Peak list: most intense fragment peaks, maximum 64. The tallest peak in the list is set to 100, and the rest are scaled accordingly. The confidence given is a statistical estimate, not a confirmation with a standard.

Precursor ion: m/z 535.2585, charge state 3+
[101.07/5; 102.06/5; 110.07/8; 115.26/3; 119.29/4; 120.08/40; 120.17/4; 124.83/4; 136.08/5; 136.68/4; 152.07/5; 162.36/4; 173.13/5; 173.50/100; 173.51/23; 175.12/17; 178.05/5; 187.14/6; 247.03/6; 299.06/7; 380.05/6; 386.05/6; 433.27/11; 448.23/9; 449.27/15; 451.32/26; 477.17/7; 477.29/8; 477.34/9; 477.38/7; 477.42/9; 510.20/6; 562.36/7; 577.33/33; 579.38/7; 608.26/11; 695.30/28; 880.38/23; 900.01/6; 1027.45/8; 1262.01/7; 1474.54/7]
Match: (tmtpro)-GSQFGQSC(cam)C(cam)LR, 0.99
Formula: C59[13C]7H107N19[15N]2O21S2
Calculated mass: 1602.7567 Da
Error: -1.9 ppm
Share of listed intensity explained: 36%
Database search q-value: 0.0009
Peak assignments:
| m/z | ion |
|---|---|
| 175.12 | y1+ |
| 448.23 | y3+ |
| 608.26 | y4+ |
| 695.30 | y5+ |
| 880.38 | y7+ |
| 1027.45 | y8+ |
| 449.27 | b2+ |
| 577.33 | b3+ |
| 101.07 | Imm-Q |
| 120.08 | Imm-F |

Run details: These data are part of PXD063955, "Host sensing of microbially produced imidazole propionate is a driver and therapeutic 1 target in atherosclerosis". The sample derives from Mus musculus. Enzymatic digestion was performed using trypsin. Instrument: Orbitrap Fusion; fragmentation: HCD.